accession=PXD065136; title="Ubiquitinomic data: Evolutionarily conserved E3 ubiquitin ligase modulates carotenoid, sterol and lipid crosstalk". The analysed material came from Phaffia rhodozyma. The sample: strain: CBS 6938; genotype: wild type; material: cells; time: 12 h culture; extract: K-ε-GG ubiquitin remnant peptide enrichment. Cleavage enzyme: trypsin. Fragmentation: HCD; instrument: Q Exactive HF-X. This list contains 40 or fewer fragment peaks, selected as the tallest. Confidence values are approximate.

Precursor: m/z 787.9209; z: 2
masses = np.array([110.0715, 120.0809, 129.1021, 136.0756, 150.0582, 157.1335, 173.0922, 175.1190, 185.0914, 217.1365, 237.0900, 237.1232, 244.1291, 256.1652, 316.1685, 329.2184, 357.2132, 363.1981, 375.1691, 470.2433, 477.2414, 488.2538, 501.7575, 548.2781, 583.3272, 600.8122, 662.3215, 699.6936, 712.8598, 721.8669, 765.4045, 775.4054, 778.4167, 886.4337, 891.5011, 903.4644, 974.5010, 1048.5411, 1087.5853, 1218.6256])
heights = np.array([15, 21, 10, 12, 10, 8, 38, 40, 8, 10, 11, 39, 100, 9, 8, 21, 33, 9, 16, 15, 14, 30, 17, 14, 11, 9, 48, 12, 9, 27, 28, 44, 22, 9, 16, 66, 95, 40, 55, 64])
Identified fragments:
* 175.1190 = y1
* 363.1981 = y3
* 477.2414 = y4
* 548.2781 = y5
* 662.3215 = y6
* 775.4054 = y7
* 903.4644 = y8
* 974.5010 = y9
* 1087.5853 = y10
* 1218.6256 = y11
* 173.0922 = b2
* 244.1291 = b3
* 357.2132 = b4
* 488.2538 = b5
* 886.4337 = y8-NH3
* 600.8122 = y11-H2O(2+)
* 470.2433 = b5-H2O
* 583.3272 = b6-H2O
* 329.2184 = a4
* 256.1652 = internal-AAI
* 316.1685 = internal-AIM
Interpretation: TAAIMLAQLNANSTR
ID confidence: 0.99
Modified residues: none
Monoisotopic mass: 1573.8246 Da
Mass error: +1.7 ppm
Matched intensity: 69%
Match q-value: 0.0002
Taxon: Phaffia rhodozyma